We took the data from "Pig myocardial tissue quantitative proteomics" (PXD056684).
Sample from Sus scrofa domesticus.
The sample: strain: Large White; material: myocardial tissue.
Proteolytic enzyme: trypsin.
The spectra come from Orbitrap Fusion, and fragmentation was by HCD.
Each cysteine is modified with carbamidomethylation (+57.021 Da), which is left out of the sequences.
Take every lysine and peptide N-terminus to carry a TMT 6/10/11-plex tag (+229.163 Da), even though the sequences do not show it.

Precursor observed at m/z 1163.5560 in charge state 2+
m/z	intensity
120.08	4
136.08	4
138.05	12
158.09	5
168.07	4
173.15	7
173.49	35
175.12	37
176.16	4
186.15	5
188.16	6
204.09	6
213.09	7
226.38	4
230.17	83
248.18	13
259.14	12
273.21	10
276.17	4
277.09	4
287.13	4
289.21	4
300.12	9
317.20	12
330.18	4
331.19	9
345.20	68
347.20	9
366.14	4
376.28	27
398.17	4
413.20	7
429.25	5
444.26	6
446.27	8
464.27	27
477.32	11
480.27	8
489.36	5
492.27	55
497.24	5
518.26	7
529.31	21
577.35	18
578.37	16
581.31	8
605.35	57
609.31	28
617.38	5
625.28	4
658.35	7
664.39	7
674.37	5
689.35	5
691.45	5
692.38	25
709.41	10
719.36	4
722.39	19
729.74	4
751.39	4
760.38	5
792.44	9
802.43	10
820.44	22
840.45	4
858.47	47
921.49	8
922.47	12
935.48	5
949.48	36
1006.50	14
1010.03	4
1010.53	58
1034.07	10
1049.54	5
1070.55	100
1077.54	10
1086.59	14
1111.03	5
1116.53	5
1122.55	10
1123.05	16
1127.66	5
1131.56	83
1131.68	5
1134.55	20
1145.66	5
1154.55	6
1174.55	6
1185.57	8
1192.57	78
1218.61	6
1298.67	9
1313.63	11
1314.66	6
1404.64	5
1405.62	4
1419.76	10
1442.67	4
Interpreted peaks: y1+ = 175.12; y2+ = 276.17; y3+ = 347.20; y4+ = 446.27; y8+ = 922.47; y10+ = 1134.55; b1+ = 345.20; b2+ = 492.27; b3+ = 605.35; b4+ = 692.38; b5+ = 820.44; b6+ = 949.48; b7+ = 1006.50; b8+ = 1077.54; b9+ = 1192.57; b11+ = 1404.64; y1-NH3+ = 158.09; y2-NH3+ = 259.14; y3-NH3+ = 330.18; y4-NH3+ = 429.25; y5-CH4SO+ = 529.31; y6-CH4SO+ = 658.35; y8-CH4SO+ = 858.47; y10-CH4SO+ = 1070.55; y10-H2O+ = 1116.53; y11-CH4SO+ = 1185.57; y13-CH4SO+ = 1313.63; y14-CH4SO+ = 1442.67; b4-H2O+ = 674.37; b5-H2O+ = 802.43; b9-H2O+ = 1174.55; a1+ = 317.20; a2+ = 464.27; a3+ = 577.35; a4+ = 664.39; a5+ = 792.44; a6+ = 921.49; a8+ = 1049.54; prec-CH4SO++ = 1131.56; prec-H2O++ = 1154.55; internal PDS = 300.12; internal PDSI = 413.20; immonium F = 120.08; cleaved tag = 230.17
Rank 1: DFLSQEGADPDSIEM(ox)VATR 99%
Modified residues: oxidation on M15
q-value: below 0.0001
Precursor neutral mass: 2325.097 Da